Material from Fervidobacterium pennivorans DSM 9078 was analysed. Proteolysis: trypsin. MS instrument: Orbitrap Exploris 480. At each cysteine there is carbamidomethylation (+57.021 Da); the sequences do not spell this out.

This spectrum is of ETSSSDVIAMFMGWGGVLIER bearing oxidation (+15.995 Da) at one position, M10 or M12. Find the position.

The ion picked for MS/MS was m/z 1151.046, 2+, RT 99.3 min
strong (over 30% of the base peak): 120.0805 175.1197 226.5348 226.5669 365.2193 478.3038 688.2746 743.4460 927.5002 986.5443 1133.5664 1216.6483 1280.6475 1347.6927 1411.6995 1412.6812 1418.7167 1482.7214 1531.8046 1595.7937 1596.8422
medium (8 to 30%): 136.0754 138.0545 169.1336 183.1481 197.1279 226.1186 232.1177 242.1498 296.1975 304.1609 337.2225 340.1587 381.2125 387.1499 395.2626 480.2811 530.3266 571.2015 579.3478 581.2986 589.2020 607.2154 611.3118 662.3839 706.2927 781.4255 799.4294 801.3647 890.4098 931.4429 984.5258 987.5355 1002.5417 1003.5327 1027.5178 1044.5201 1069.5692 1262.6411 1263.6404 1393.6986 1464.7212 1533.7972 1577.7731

Putting the modification on M12 matches y10+ at 1133.5664 and y11+ at 1280.6475; putting it on M10 does not. Modified at M12: ETSSSDVIAMFM(ox)GWGGVLIER.

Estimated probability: 99%
Annotated peaks:
120.0805: immonium F
175.1197: y1+
304.1609: y2+
387.1499: b4-H2O+
530.3266: y4+
589.2020: b6-H2O+
607.2154: b6+
688.2746: b7-H2O+
706.2927: b7+
743.4460: y7+
801.3647: b8-H2O+
890.4098: b9+
986.5443: y9+
1133.5664: y10+
1216.6483: y11-CH4SO+
1262.6411: y11-H2O+
1263.6404: y11-NH3+
1280.6475: y11+
1347.6927: y12-CH4SO+
1393.6986: y12-H2O+
1411.6995: y12+
1418.7167: y13-CH4SO+
1464.7212: y13-H2O+
1482.7214: y13+
1531.8046: y14-CH4SO+
1577.7731: y14-H2O+
1595.7937: y14+